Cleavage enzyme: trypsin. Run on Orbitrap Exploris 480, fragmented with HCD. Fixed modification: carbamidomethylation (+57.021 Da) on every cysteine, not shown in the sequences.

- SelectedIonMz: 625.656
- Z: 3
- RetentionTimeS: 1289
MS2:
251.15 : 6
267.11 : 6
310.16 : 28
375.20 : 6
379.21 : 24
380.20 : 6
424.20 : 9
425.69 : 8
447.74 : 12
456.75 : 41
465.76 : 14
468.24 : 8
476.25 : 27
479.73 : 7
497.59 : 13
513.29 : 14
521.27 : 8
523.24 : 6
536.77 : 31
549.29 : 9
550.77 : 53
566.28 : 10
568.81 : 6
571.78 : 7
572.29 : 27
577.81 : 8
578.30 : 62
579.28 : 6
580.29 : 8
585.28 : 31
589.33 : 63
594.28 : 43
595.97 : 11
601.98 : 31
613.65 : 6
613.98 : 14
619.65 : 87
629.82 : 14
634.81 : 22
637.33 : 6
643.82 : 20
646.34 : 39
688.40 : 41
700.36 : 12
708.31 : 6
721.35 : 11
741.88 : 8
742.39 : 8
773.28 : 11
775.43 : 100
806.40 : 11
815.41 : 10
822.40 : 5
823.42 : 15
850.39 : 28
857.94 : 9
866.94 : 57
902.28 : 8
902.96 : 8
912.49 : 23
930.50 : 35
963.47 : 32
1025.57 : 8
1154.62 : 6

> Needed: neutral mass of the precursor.
1873.946 Da, obtained as 3 × (m/z − 1.00728).

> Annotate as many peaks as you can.
375.20 -> y3; 476.25 -> y4; 589.33 -> y5; 688.40 -> y6; 775.43 -> y7; 912.49 -> y8; 456.75 -> y8++; 1025.57 -> y9; 513.29 -> y9++; 1154.62 -> y10; 577.81 -> y10++; 646.34 -> y11++; 823.42 -> y12++; 549.29 -> y12+++; 866.94 -> y13++; 578.30 -> y13+++; 601.98 -> y14+++; 721.35 -> b5; 850.39 -> b6; 425.69 -> b6++; 963.47 -> b7; 550.77 -> b8++; 594.28 -> b9++; 643.82 -> b10++; 700.36 -> b11++; 815.41 -> b13++; 379.21 -> y7-H2O++; 447.74 -> y8-H2O++; 568.81 -> y10-H2O++; 637.33 -> y11-H2O++; 857.94 -> y13-H2O++; 566.28 -> b4-H2O; 585.28 -> b9-H2O++; 634.81 -> b10-H2O++; 741.88 -> b12-H2O++; 806.40 -> b13-H2O++; 822.40 -> a6; 619.65 -> precursor-H2O+++; 251.15 -> internal IH; 267.11 -> internal HE; 708.31 -> internal SK[Biotin]HE; 742.39 -> b12-H2O++ iso1

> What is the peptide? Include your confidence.
AASK[Biotin]HEIHSVLTEAR
Chance of being right: 90%